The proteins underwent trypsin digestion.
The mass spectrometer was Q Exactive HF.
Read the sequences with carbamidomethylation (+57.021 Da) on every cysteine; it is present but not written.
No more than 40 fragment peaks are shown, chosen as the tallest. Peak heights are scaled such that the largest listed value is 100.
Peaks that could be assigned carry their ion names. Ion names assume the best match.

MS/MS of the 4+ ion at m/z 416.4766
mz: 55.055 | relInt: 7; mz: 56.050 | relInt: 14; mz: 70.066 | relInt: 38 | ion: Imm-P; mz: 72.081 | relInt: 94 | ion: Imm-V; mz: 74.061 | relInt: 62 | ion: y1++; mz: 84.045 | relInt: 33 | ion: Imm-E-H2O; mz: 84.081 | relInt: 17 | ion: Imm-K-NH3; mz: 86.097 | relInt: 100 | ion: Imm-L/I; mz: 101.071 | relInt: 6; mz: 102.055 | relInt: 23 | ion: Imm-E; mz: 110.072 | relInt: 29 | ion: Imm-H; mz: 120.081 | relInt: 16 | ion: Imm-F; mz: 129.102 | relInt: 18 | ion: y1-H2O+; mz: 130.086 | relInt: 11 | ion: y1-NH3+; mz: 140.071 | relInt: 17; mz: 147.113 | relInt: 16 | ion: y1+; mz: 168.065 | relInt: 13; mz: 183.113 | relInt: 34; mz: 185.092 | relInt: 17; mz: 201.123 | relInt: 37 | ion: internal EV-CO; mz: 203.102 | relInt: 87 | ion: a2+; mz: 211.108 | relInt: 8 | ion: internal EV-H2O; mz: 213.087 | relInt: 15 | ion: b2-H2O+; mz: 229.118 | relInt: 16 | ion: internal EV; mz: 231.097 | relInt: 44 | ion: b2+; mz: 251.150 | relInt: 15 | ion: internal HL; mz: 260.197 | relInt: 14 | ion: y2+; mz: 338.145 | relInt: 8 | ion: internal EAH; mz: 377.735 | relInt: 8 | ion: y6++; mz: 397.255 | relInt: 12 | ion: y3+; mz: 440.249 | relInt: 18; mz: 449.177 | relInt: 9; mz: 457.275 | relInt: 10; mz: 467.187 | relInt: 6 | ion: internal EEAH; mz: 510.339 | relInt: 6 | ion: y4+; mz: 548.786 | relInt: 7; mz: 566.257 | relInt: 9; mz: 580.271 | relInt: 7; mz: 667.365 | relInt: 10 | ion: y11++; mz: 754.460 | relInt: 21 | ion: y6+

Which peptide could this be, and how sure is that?
TEVEEAHLPFLHLK (prob. 99%)

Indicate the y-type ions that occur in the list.
y1, y2, y3, y4, y6 and y11.

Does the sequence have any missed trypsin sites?
Missed cleavages: none.

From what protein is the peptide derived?
Fatty acid synthase subunit alpha, fungi type (CNAG_02100, J9VSX5), residues 204 to 217.

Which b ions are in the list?
b2.